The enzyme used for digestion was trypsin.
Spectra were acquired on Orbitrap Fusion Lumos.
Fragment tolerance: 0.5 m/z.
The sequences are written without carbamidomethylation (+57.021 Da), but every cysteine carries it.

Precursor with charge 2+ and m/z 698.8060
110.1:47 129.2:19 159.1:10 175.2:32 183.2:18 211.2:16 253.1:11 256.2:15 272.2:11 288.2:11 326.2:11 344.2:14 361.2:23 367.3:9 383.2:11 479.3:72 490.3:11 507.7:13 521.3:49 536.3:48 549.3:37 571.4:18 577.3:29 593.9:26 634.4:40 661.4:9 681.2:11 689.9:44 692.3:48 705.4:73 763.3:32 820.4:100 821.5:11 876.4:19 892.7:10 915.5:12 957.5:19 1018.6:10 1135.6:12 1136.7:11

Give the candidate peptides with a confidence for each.
(-17.03)-QVDGGHDALCWR, very high, 99%

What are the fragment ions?
110.1	imm H
159.1	imm W
175.2	y1
183.2	a2
211.2	b2
326.2	b3
344.2	y2-NH3
361.2	y2
383.2	b4
479.3	y7++
507.7	y8++
521.3	y3
536.3	y9++
577.3	b6
593.9	y10++
634.4	y4
689.9	precursor-H2O++
692.3	b7
705.4	y5
763.3	b8
820.4	y6
821.5	y6 isotope
876.4	b9
957.5	y7

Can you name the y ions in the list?
y1, y2, y3, y4, y5, y6, y7, y8, y9 and y10.

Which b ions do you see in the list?
b2, b3, b4, b6, b7, b8 and b9.

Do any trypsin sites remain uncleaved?
Zero.

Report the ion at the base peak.
That peak, m/z 820.4, is y6: the last 6 residues (DALCWR), charge 1+.